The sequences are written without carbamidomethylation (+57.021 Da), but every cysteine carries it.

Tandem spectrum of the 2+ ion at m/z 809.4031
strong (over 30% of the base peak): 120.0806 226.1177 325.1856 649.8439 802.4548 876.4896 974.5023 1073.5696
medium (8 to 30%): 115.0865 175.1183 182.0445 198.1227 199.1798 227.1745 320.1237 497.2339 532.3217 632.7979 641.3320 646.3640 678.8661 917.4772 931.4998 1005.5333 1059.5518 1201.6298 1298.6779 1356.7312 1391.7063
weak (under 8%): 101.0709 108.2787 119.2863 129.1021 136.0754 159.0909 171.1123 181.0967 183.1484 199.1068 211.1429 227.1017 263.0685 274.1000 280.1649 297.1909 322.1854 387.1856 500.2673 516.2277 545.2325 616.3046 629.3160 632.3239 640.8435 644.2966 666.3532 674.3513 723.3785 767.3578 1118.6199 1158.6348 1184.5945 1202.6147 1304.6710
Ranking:
1. DGFPQVGDGVNPLFR | confident
PTMs: none | Theoretical neutral mass: 1616.7947 Da | Explained intensity: 69% | Measured neutral mass: 1616.792 Da
Assignments: 101.0709 [imm Q], 120.0806 [imm F], 175.1183 [y1], 183.1484 [int PL-CO], 198.1227 [int PQ-CO], 211.1429 [int PL], 226.1177 [int PQ], 320.1237 [b3], 322.1854 [y2], 325.1856 [int PQV], 497.2339 [int PQVGD], 532.3217 [y4], 545.2325 [b5], 616.3046 [a6], 640.8435 [y12-H2O^2], 641.3320 [y12-NH3^2], 644.2966 [b6], 646.3640 [y5], 649.8439 [y12^2], 723.3785 [y13^2], 802.4548 [y7], 917.4772 [y8], 974.5023 [y9], 1073.5696 [y10], 1184.5945 [y11-NH3], 1201.6298 [y11], 1298.6779 [y12]

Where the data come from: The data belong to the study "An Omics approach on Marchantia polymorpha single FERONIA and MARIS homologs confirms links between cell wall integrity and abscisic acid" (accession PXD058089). The sample was prepared from Marchantia polymorpha. Recorded for this sample: run type: fraction series; material: thallus with rhizoids; pooled conditions: Tak-1, Tak-2, Mpfer-1, Mpmri-1; extract: strong cation exchange fractionation; fraction: SCX fraction 6. The proteins had been digested by trypsin. Acquisition details: instrument Q Exactive Plus, fragmentation HCD.